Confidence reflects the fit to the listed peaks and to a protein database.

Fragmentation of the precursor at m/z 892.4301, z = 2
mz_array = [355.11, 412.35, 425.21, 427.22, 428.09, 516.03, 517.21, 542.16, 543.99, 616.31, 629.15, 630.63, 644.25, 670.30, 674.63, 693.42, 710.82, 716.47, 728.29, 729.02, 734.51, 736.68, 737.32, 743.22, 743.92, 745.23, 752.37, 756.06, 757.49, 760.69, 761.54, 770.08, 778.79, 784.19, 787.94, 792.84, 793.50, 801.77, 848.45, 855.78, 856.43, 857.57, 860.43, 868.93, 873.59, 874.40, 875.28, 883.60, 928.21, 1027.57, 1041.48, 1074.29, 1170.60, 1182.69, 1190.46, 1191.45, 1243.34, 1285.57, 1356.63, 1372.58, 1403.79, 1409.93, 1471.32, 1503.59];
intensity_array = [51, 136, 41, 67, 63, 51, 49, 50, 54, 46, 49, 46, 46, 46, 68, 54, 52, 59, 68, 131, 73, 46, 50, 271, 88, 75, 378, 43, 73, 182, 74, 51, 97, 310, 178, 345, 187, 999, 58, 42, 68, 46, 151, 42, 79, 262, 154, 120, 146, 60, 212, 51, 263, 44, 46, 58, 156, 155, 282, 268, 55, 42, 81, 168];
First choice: KALVETDGNIEDAM[Oxidation]VY [almost certain]
Modifications: oxidation on M14; Elemental formula: C76H122N18O29S; Explained intensity: 54%; Bond coverage: 11 of 15; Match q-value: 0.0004; Neutral mass: 1782.846 Da
Fragment assignments:
412.35: b4
743.22: y6
752.37: b14^2+
757.49: b7
792.84: b15-H2O^2+
801.77: b15^2+
856.43: y7
857.57: y7 13C
883.60: precursor-H2O^2+
928.21: b9
1027.57: y9
1041.48: b10
1170.60: b11
1243.34: y11
1285.57: b12
1356.63: b13
1372.58: y12
1471.32: y13
1503.59: b14

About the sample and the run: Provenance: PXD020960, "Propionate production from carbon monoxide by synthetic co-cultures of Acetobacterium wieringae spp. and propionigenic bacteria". Species in the dataset: Acetobacterium wieringae and Anaerotignum neopropionicum DSM 3847. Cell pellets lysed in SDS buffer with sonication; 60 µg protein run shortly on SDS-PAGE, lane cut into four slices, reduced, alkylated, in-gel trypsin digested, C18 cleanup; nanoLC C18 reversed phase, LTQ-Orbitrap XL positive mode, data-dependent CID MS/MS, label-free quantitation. Recorded for this sample: strain: Acetobacterium wieringae strain JM + Anaerotignum neopropionicum DSM 3847; material: cell pellet; treatment: carbon monoxide with 20 mM acetate; medium: basal medium with 1 mM formate, 0.1 g/L yeast extract, 20 mM acetate, CO/N2/CO2 (50:30:20) headspace; time: day 15; extract: SDS lysate, in-gel trypsin digest; fraction: gel slice 3. Digestion protease: trypsin. Fragmented by CID. Fragments were measured at unit resolution, so match them within 0.5 m/z.